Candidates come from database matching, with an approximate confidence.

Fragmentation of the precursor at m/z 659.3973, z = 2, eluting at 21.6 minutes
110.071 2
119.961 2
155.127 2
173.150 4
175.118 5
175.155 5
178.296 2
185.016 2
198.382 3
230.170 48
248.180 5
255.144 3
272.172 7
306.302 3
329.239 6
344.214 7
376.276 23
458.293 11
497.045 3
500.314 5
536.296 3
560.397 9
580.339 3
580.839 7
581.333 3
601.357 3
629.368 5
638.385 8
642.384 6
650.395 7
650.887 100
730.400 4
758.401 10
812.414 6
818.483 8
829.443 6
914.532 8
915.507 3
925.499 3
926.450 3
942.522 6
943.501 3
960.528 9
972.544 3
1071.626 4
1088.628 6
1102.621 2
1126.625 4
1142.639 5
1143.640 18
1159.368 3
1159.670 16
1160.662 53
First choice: [+229.1629]-NREEAIK[+229.1629] - 0.95
PTMs: a TMT 6/10/11-plex tag on the N-terminus and a TMT 6/10/11-plex tag on K7 | Theoretical neutral mass: 1316.7818 Da | Error: -1.3 ppm | Intensity explained: 52% | Bond coverage: 5 of 6 | Protein: Myosin-9 (Myh9, Q8VDD5) | Organism: Mus musculus | Observed mass: 1316.780 Da | Order not shown by the fragments: none
Ions assigned: {"whole tag": 230.170, "b1": 344.214, "y1": 376.276, "b2": 500.314, "y3": 560.397, "a3": 601.357, "precursor-H2O 2+": 650.395, "precursor-NH3 2+": 650.887, "a4": 730.400, "b4": 758.401, "b5-NH3": 812.414, "y5": 818.483, "b5": 829.443, "a6": 914.532, "b6-NH3": 925.499, "b6": 942.522}

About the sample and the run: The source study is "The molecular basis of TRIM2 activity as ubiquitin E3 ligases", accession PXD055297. The study covers Homo sapiens and Mus musculus. Sample details: method: TMT isobaric labelling, high pH reversed-phase fractionation, nanoLC-MS/MS DDA; fraction: fraction 7. Proteins were cut into peptides with trypsin. Fragmentation method: HCD.